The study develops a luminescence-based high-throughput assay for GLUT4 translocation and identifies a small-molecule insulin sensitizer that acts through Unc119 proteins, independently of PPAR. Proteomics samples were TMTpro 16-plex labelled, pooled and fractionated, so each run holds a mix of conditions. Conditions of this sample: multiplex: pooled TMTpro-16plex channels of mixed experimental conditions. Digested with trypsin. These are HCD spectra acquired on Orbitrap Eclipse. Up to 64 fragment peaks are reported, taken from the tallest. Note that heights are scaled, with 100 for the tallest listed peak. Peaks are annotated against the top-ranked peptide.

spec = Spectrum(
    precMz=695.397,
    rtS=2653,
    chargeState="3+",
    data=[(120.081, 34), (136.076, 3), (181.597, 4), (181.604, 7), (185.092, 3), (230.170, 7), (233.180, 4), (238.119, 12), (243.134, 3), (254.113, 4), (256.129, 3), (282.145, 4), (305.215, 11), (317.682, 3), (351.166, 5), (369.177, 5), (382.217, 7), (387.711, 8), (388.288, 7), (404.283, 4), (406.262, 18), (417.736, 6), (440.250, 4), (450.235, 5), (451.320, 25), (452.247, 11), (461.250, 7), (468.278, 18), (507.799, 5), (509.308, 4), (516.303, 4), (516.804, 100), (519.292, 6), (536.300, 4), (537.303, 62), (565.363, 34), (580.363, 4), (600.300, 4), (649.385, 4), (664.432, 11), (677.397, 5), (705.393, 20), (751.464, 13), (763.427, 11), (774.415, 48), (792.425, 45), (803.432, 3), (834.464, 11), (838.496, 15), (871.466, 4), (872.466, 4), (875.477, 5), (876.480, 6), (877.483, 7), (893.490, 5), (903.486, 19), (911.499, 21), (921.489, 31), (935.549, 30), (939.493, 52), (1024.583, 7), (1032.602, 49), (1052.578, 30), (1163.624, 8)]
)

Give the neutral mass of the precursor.
From (m/z − 1.00728) × 3 we get 2083.169 Da.

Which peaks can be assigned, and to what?
y1	451.320
y2	565.363
y3	664.432
y4	751.464
y5	838.496
y6	935.549
y6²⁺	468.278
y7	1032.602
y7²⁺	516.804
b1	406.262
b2	537.303
b4	705.393
b5	792.425
b6	939.493
b7	1052.578
y7-H2O²⁺	507.799
b2-H2O	519.292
b5-H2O	774.415
b6-H2O	921.489
a2	509.308
a4	677.397
a6	911.499
a7	1024.583
int PS	185.092
int PAS-H2O	238.119
int PAS	256.129
int PPS	282.145
int PPSS	369.177
F immonium	120.081
cleaved tag	305.215

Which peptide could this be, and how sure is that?
[+304.2071]-TMPASFLPPSSVNK[+304.2071], 99%

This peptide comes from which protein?
Squalene monooxygenase (Sqle, P52019), residues 385 to 398.

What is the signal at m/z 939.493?
The ion observed at m/z 939.493 is b6. It represents the first 6 residues (TMPASF), charge 1+.